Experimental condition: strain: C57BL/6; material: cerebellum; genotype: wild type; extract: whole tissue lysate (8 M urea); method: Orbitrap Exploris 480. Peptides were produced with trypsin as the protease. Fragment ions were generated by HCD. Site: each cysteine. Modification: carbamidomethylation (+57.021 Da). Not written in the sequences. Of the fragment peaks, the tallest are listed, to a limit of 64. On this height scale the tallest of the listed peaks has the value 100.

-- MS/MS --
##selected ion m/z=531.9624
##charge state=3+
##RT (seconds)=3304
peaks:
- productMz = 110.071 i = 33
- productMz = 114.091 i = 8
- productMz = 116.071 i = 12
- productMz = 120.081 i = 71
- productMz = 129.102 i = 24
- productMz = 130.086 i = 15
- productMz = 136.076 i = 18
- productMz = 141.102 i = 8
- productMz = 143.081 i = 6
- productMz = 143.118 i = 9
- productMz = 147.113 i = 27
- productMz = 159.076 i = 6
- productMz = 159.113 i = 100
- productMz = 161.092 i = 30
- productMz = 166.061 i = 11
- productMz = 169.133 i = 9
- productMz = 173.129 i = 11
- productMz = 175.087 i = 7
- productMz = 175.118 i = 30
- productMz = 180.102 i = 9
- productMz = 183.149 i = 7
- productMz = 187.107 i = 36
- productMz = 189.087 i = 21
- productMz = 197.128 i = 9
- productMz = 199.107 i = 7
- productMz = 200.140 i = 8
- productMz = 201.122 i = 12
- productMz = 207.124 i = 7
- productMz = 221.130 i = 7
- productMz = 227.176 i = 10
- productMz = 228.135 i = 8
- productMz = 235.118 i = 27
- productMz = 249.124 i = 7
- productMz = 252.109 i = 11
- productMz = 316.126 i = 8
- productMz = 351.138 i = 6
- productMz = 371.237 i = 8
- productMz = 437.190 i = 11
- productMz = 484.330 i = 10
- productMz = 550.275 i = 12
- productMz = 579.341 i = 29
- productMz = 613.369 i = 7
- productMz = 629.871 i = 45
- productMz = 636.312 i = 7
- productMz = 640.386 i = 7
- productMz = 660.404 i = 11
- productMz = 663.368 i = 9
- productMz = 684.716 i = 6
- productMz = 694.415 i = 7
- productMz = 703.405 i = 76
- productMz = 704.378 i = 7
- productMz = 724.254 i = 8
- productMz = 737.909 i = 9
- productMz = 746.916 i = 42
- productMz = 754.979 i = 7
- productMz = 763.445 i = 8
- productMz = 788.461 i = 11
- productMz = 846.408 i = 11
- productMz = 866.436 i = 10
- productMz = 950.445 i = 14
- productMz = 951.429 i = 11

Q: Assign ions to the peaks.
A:
175.118: y_1+
371.237: y_3+
484.330: y_4+
613.369: y_5+
579.341: y_9++
629.871: y_10++
703.405: y_11++
746.916: y_12++
189.087: b_2+
737.909: y_12-H2O++
161.092: a_2+
120.081: immonium F

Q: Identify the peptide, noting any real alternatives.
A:
1. TSFTFLRQELPVR [confident]

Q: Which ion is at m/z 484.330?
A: Peak m/z 484.330 -> y_4+: the last 4 residues (LPVR), charge 1+.